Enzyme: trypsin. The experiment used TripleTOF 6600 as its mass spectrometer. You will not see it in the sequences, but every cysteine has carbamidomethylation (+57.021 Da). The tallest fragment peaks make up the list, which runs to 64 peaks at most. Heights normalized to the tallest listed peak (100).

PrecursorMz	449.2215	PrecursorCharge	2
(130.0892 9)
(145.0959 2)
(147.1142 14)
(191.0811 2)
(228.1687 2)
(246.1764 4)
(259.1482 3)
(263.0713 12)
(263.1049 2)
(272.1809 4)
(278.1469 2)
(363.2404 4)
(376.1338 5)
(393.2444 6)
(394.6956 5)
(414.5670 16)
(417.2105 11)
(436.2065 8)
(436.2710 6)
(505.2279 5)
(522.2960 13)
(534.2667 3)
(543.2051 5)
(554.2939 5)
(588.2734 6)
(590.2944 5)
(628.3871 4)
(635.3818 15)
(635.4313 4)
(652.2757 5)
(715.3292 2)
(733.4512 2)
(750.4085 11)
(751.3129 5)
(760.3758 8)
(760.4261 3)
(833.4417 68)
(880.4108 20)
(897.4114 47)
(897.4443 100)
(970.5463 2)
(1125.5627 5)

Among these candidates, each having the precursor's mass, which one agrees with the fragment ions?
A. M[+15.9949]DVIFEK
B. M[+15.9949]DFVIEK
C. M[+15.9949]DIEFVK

Choice C (M[+15.9949]DIEFVK). Matched b and y ions by option: 4 for A, 4 for B and 6 for C.

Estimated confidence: 0.99
Assignments: 147.1142 -> y1, 522.2960 -> y4, 635.3818 -> y5, 750.4085 -> y6, 263.0713 -> b2, 652.2757 -> b5, 130.0892 -> y1-17, 588.2734 -> b5-64, 897.4443 -> parent